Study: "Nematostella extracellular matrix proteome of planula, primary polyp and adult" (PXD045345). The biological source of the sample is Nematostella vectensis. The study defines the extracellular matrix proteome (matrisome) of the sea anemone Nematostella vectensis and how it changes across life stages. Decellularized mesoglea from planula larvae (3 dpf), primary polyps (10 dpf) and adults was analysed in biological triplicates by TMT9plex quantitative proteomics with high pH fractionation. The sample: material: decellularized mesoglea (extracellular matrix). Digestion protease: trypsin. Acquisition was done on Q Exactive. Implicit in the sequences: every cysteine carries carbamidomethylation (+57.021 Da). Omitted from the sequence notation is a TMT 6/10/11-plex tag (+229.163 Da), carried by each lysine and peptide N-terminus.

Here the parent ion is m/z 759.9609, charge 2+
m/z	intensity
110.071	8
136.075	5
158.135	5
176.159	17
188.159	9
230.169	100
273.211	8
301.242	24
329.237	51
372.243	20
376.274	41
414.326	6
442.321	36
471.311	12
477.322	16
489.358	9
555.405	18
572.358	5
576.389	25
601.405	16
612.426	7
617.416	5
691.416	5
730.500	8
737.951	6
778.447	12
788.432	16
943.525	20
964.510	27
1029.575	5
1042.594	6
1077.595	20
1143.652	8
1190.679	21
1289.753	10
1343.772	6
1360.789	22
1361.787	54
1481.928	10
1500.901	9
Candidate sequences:
- VILGESDVTK	very high, 99%
Modifications: only the fixed ones
Elemental formula: C62[13C]8H121N13[15N]2O21
Monoisotopic mass: 1517.9071 Da
Mass error: +0.1 ppm
Share of listed intensity explained: 61%
Bonds covered: 9 of 9
From protein: Peptidase S1 domain-containing protein (NEMVEDRAFT_v1g85993, A7RLC0)
Precursor neutral mass: 1517.907 Da
Residues the ladder does not order: none
Fragment ions:
ion	m/z
cleaved tag	230.169
a1	301.242
b1	329.237
y1	376.274
a2	414.326
b2	442.321
y2	477.322
b3	555.405
y3	576.389
b4	612.426
y4	691.416
y5	778.447
b7	943.525
y7	964.510
b8	1042.594
y8	1077.595
y9	1190.679